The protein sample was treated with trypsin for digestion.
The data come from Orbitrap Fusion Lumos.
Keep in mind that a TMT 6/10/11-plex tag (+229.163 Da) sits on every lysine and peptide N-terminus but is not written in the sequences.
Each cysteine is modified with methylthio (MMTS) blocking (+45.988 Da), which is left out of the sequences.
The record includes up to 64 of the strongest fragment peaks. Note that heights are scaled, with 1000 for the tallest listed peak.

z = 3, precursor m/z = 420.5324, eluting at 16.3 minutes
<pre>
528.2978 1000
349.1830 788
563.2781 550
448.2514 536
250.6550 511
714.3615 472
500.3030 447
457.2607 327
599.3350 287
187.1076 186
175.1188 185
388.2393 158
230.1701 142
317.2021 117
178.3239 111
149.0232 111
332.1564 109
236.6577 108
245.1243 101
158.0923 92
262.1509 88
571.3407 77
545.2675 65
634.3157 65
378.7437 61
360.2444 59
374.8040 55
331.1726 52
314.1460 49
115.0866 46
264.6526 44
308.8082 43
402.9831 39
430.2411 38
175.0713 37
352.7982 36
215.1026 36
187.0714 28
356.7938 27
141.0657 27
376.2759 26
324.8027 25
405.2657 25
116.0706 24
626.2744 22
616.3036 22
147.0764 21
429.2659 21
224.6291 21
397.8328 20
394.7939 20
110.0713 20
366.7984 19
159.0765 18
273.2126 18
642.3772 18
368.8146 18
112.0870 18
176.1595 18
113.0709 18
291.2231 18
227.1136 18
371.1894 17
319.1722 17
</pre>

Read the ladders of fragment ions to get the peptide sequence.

Precursor m/z 420.5324 at 3+ works out to 1258.575 Da neutral mass.

y fragments, read from the C-terminus, starting with one water and one proton (19.018):
y1 175.1188: +156.1010 = R
y2 262.1509: +87.0321 = S
y3 349.1830: +87.0321 = S
y4 448.2514: +99.0684 = V
y5 563.2781: +115.0267 = D
y6 634.3157: +71.0376 = A
Delta (MH+ - last y): 625.27 = a gap, not read here

b ions: N-terminus first, starting mass one proton (1.007):
b1 317.2021: +316.1948 = S with the terminal +229.16
b2 388.2393: +71.0372 = A
b? 626.2744: +238.0351 = a gap, not read here

Result: SA(238.0351 Da)ADVSSR, incomplete where a mass is shown.

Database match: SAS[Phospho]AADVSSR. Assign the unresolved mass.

Gap 238.0351 -> S[Phospho]A (238.035)
Total: 1258.576 Da calculated, 1258.575 Da from the precursor.

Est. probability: 99%
Peak assignments: 175.1188 y1, 262.1509 y2, 349.1830 y3, 448.2514 y4, 224.6291 y4²⁺, 563.2781 y5, 634.3157 y6, 317.2021 b1, 388.2393 b2, 626.2744 b4, 158.0923 y1-NH3, 245.1243 y2-NH3, 331.1726 y3-H2O, 332.1564 y3-NH3, 430.2411 y4-H2O, 545.2675 y5-H2O, 616.3036 y6-H2O, 457.2607 b3-H3PO4, 528.2978 b4-H3PO4, 599.3350 b5-H3PO4, 714.3615 b6-H3PO4, 360.2444 a2, 147.0764 internal SS-CO, 159.0765 internal AD-CO, 175.0713 internal SS, 187.0714 internal AD, 187.1076 internal VS, 215.1026 internal DV, 112.0870 Imm-R-NH3, 230.1701 tag ion